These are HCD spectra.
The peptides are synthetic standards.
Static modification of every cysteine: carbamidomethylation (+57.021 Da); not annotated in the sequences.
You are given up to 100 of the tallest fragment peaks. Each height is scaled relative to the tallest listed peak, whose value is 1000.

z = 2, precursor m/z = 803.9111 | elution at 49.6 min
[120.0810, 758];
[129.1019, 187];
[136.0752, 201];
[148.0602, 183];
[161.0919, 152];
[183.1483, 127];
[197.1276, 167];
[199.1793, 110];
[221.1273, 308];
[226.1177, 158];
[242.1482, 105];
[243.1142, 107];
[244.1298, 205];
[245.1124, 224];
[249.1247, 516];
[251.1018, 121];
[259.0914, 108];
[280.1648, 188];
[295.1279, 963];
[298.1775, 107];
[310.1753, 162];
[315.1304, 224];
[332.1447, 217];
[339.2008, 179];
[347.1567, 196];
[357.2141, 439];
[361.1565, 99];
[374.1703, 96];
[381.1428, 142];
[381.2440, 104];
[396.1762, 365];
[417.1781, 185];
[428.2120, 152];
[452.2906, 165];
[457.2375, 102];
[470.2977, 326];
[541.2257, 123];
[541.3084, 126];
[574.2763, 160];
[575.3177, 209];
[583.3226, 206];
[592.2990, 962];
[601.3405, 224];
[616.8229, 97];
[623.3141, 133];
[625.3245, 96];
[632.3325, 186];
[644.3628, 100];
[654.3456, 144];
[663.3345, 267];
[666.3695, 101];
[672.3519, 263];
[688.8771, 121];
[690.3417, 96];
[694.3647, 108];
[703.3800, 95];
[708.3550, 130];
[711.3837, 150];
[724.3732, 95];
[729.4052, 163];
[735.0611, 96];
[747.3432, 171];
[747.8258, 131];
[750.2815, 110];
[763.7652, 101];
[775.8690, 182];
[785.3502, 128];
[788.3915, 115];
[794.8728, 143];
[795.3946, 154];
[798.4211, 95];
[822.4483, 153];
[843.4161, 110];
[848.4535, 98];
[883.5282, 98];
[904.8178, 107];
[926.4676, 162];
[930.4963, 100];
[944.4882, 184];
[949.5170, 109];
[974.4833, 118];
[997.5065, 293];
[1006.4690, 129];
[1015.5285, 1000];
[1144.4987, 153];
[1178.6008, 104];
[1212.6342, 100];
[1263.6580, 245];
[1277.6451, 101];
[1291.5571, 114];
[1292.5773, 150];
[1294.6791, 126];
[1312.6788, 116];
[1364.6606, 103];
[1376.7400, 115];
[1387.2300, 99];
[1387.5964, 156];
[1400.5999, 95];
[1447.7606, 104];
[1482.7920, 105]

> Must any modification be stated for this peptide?
No, there is none to report.

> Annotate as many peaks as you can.
y1 +E = 148.0602, y2 +F = 295.1279, y3 +T = 396.1762, y5 +PV = 592.2990, y6 +A = 663.3345, b3 +AAT = 244.1298, b4 +L = 357.2141, b5 +L = 470.2977, b6 +M = 601.3405, b8 +AG = 729.4052, b10 +SQ = 944.4882, b11 +A = 1015.5285, b14 +PVT = 1312.6788, b3-18 = 226.1177, b4-18 = 339.2008, b5-18 = 452.2906, b6-18 = 583.3226, b8-18 = 711.3837, b9-18 = 798.4211, b10-18 = 926.4676, b11-18 = 997.5065, b14-18 = 1294.6791, p-17^2+ = 795.3946, int PV = 197.1276, int TF-28 = 221.1273, int TF = 249.1247, int PVT-18 = 280.1648, int PVT = 298.1775, F immonium = 120.0810

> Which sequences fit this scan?
AATLLMAGSQAPVTFE [99%]

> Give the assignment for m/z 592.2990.
That peak, m/z 592.2990, is y5: the last 5 residues (PVTFE), charge 1+.